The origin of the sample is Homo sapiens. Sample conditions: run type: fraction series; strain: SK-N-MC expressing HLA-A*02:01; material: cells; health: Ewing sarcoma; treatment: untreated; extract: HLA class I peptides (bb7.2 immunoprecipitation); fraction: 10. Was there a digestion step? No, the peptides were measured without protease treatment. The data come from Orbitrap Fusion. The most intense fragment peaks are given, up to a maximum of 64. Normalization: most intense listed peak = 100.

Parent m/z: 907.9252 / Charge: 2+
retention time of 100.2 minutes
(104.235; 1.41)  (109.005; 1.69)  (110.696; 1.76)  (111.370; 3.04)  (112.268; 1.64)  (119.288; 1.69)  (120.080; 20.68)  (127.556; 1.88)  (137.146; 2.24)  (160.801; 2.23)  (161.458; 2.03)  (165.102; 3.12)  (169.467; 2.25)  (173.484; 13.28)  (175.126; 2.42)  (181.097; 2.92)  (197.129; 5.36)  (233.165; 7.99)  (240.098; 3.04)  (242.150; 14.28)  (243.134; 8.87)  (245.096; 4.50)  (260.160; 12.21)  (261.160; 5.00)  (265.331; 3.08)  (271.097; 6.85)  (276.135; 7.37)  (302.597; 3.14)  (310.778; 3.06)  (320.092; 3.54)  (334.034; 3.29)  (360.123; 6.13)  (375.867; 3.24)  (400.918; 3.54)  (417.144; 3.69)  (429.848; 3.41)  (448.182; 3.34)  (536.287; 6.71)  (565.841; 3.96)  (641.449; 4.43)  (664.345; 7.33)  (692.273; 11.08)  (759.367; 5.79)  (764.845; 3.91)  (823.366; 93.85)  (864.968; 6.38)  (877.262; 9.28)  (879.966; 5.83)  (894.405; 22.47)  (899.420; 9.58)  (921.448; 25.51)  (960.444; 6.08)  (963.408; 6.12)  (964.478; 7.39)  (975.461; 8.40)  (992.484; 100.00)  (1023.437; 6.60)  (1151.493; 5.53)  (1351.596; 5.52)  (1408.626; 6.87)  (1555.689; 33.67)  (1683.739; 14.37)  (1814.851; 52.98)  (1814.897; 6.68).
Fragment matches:
mz,ion
260.160,y2
823.366,y7
894.405,y8
1023.437,y9
261.160,b2
536.287,b4
664.345,b5
921.448,b7
992.484,b8
1351.596,b11
1408.626,b12
1555.689,b13
1683.739,b14
242.150,y2-18
243.134,y2-17
759.367,y7-64
975.461,b8-17
233.165,a2
899.420,parent-17^2+
1814.851,parent
245.096,int. PM(+15.99)
276.135,int. FQ
320.092,int. M(+15.99)DG
360.123,int. PM(+15.99)D
417.144,int. PM(+15.99)DG
448.182,int. DGFQ
692.273,int. PM(+15.99)DGFQ
120.080,imm F
Leading candidate: FIFQQQEAPM(+15.99)DGFQL
Est. probability: 0.99
Modified residues: oxidation on M10; Formula: C83H119N19O25S; Mass error: +0.7 ppm; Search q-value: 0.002; From protein: Importin subunit alpha-6 (KPNA5, O15131); Position in protein: 525-539; Species: Homo sapiens; Residues the ladder does not order: F1-I2, F3-Q4, P9-D11